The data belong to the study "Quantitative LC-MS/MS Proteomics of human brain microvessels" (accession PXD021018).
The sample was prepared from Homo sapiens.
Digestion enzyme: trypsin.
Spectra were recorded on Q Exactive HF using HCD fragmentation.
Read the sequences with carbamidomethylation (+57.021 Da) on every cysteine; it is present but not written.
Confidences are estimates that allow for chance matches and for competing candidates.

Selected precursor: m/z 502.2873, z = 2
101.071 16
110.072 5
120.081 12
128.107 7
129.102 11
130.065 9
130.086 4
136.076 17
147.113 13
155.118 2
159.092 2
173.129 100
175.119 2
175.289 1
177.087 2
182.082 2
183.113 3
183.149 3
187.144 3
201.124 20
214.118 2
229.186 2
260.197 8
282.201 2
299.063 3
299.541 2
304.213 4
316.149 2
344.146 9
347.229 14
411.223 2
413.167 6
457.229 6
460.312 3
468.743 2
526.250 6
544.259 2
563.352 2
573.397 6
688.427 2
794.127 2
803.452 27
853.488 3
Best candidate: TVDDLLSLK 99%
Elemental formula: C44H78N10O16; Monoisotopic mass: 1002.5597 Da; Precursor mass error: +0.3 ppm; Share of listed intensity explained: 69%; Backbone bonds with an ion: 7 of 8; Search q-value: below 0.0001; Source protein: Liprin-beta-1 (PPFIBP1, Q86W92); Species: Homo sapiens; Measured neutral mass: 1002.560 Da; Cleavage: one end was not made by the enzyme
Peak identities: y1-H2O+ = 129.102, y1-NH3+ = 130.086, y1+ = 147.113, a2+ = 173.129, b2-H2O+ = 183.113, b2+ = 201.124, y2+ = 260.197, b3+ = 316.149, int DDL = 344.146, y3+ = 347.229, b4-H2O+ = 413.167, int DDLL = 457.229, y4+ = 460.312, b5-H2O+ = 526.250, b5+ = 544.259, y5+ = 573.397, y6+ = 688.427, y7+ = 803.452